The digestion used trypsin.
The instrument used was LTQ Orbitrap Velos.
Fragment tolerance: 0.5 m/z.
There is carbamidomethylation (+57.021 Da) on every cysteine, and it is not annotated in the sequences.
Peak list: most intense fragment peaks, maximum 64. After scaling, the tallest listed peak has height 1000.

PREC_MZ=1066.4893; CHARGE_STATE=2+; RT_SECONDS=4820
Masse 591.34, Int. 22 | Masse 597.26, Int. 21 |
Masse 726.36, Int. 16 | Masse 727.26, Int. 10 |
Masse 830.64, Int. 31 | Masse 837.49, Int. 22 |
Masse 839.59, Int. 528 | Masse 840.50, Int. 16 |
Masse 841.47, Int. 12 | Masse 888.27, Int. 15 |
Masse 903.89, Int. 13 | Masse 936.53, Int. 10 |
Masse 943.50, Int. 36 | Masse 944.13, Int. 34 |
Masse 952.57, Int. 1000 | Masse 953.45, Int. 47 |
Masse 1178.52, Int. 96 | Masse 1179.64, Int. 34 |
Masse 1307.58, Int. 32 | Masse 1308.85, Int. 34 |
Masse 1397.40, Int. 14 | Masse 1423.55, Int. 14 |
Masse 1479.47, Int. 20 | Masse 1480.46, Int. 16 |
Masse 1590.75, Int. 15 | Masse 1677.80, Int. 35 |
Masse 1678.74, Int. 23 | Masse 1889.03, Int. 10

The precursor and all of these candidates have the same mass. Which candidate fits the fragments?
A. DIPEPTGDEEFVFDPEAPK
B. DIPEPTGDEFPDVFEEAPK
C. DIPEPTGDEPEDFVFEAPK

Answer: C (DIPEPTGDEPEDFVFEAPK). Totals of matched b and y ions: 8 for A, 8 for B and 10 for C.

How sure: almost certain
Fragment ions: 591.34 = y5, 830.64 = y15-H2O++, 837.49 = y7, 839.59 = y15++, 943.50 = y17-H2O++, 952.57 = y8, 953.45 = y8 13C, 1178.52 = y10, 1179.64 = y10 13C, 1307.58 = y11, 1479.47 = y13, 1480.46 = y13 13C, 1677.80 = y15, 1678.74 = y15 13C